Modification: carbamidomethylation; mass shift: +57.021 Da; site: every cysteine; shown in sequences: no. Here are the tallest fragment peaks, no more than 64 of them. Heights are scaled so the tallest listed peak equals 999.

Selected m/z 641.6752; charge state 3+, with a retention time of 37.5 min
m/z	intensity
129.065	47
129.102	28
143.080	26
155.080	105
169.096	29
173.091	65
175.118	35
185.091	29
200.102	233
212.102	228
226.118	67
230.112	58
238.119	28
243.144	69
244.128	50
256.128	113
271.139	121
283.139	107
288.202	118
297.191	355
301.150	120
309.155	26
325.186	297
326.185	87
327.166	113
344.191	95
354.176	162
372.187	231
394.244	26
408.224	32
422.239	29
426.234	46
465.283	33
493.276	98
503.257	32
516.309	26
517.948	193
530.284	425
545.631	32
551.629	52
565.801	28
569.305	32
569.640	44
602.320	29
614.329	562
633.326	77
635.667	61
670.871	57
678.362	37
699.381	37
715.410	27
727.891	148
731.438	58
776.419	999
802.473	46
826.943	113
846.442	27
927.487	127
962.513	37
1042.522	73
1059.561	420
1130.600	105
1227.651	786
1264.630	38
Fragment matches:
- 129.065: b2
- 143.080: int AA
- 155.080: int PG
- 169.096: int PA
- 173.091: int AT
- 175.118: y1
- 200.102: b3
- 212.102: int PGG
- 226.118: int AAT-H2O
- 238.119: int TPG-H2O
- 243.144: a4
- 244.128: int AAT
- 256.128: int TPG
- 271.139: b4
- 288.202: y2
- 325.186: int PGGL
- 327.166: int ATPG
- 344.191: a5
- 354.176: b5-H2O
- 372.187: b5
- 422.239: int PGGLP
- 493.276: int PGGLPA
- 516.309: y4
- 530.284: y9^2
- 565.801: y10^2
- 614.329: y11^2
- 635.667: parent-H2O^3
- 670.871: y12^2
- 678.362: b9-H2O
- 699.381: y13^2
- 727.891: y14^2
- 731.438: y6
- 776.419: y15^2
- 802.473: y7
- 826.943: y16^2
- 846.442: b11-H2O
- 962.513: y8
- 1042.522: y9-NH3
- 1059.561: y9
- 1130.600: y10
- 1227.651: y11
Shortlist:
- GAAATPGGLPAPCASKVELR 99%
Mods: only the fixed ones
Calculated mass: 1922.0044 Da
Matched intensity: 80%
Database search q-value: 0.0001
Protein match: Copine-7 (CPNE7, Q9UBL6)
Position in protein: 8-27
Precursor neutral mass: 1922.004 Da
Order not shown by the fragments: G1-A2, S15-K16, V17-E18

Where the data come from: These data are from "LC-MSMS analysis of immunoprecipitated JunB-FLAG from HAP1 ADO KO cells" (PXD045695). Source species: Homo sapiens. The study asks whether N-terminal cysteine proteins are acetylated by NatA or oxidised by the oxygen-sensing enzyme ADO. Here, FLAG-tagged JunB was immunoprecipitated from ADO knockout HAP1 cells treated with control siRNA or siRNA against NAA10 or NAA20, with two biological replicates each. The JunB N-terminal acetylation status was then determined by LC-MS/MS. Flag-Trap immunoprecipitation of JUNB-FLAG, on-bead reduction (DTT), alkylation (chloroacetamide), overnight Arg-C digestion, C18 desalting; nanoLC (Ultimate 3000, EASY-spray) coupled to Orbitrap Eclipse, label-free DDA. The sample: strain: HAP1; material: cells; genotype: ADO knockout, transfected with JUNB-FLAG plasmid; health: chronic myelogenous leukemia derived cell line; treatment: non-targeting control siRNA; dose: 25 nM siRNA; medium: IMDM; extract: JUNB-FLAG immunoprecipitation (Flag-Trap), Arg-C digest. Data were collected with HCD fragmentation on Orbitrap Eclipse.